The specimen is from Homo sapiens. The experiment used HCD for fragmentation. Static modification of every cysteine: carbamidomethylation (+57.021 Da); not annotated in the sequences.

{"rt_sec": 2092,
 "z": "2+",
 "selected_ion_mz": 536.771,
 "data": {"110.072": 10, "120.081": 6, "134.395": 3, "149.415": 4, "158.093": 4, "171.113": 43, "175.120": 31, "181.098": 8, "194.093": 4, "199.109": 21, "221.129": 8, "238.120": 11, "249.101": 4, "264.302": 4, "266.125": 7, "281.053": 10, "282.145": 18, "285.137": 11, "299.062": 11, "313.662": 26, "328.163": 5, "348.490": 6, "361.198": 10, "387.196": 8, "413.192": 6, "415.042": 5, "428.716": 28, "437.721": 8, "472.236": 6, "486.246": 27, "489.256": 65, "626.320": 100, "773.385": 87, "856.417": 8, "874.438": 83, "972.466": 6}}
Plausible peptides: {"TPTFHQWR": "confident"}
Modifications: none; Intensity explained: 88%; Cleavages seen: 7 of 7; Source protein: Ena/VASP-like protein (EVL, Q9UI08); Taxon: Homo sapiens; Measured neutral mass: 1071.527 Da; Residues whose order the peaks leave open: none
Peak identities: Imm-H (110.072) | Imm-F (120.081) | y1-NH3 (158.093) | a2 (171.113) | y1 (175.120) | b2-H2O (181.098) | b2 (199.109) | int. HQ (266.125) | b3-H2O (282.145) | int. FH (285.137) | y4(2+) (313.662) | y2 (361.198) | y5(2+) (387.196) | int. FHQ (413.192) | y6-H2O(2+) (428.716) | y6(2+) (437.721) | y3-NH3 (472.236) | y7(2+) (486.246) | y3 (489.256) | y4 (626.320) | y5 (773.385) | y6-H2O (856.417) | y6 (874.438)